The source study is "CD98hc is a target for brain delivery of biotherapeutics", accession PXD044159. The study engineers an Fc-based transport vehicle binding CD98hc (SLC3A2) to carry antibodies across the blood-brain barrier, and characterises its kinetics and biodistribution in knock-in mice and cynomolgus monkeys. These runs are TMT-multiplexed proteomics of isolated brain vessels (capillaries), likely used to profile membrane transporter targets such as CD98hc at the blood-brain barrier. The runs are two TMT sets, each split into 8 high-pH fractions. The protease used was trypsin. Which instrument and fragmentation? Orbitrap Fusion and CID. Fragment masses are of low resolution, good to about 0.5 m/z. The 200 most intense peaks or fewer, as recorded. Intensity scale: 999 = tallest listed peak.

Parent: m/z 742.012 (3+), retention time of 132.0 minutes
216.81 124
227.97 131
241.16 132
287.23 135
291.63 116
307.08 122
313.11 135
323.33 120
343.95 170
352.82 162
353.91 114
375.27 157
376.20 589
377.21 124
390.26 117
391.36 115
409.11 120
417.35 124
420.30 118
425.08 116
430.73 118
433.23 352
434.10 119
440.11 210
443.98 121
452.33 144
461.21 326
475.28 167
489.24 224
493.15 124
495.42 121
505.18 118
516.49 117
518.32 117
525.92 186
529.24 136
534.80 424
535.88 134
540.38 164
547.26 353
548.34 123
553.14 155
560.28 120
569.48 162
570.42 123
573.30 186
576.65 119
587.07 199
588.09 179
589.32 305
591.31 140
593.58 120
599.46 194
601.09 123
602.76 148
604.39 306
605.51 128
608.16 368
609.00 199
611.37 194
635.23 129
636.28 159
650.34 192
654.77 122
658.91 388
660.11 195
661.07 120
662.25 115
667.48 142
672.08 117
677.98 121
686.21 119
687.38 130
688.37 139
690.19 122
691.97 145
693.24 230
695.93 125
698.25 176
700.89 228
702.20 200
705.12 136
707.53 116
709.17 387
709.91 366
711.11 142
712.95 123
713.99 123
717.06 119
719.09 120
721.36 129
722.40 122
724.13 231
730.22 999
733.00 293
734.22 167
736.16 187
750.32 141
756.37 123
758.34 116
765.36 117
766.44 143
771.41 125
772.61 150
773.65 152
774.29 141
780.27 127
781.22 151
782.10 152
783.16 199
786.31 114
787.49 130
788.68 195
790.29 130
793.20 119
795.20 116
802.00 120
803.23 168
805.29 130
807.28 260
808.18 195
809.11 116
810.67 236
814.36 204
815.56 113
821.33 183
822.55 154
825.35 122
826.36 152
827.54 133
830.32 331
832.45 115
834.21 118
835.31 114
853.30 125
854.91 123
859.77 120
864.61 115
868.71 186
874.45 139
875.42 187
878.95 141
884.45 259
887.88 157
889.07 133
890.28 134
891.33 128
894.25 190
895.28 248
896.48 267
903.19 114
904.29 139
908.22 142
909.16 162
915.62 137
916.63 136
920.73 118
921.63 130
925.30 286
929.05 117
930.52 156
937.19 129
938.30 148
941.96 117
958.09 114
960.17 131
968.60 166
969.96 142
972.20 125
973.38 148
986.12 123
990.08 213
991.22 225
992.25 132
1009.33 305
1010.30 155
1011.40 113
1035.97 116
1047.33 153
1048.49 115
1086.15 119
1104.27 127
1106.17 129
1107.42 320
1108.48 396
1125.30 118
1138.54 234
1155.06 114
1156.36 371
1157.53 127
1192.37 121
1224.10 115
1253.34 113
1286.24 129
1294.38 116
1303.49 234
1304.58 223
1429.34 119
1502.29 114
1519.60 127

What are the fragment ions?
227.97 b2 | 376.20 y1 | 377.21 y1 13C | 433.23 y2 | 434.10 y2 13C | 440.11 b4-18 | 461.21 y7^2+ | 505.18 b9^2+ | 529.24 y3-18 | 534.80 y8^2+ | 547.26 y3 | 548.34 y3 13C | 604.39 y4 | 605.51 y4 13C | 608.16 y9^2+ | 658.91 y10^2+ | 695.93 b12^2+ | 709.17 y11^2+ | 807.28 b7 | 826.36 y13^2+ | 830.32 b15-18^2+ | 890.28 b8-18 | 896.48 b16^2+ | 908.22 b8 | 1009.33 b9 | 1010.30 b9 13C | 1156.36 b10 | 1157.53 b10 13C | 1303.49 b11 | 1304.58 b11 13C | 1519.60 b13

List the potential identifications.
INDDDSFTTFFSETGNGK[+229.1629] (confident, 99%)

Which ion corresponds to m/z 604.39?
The peak at m/z 604.39 is the ion y4, which here means the last 4 residues (GNGK), charge 1+.

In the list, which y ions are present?
y1, y2, y3, y4, y7, y8, y9, y10, y11 and y13.

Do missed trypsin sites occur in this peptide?
Count: 0.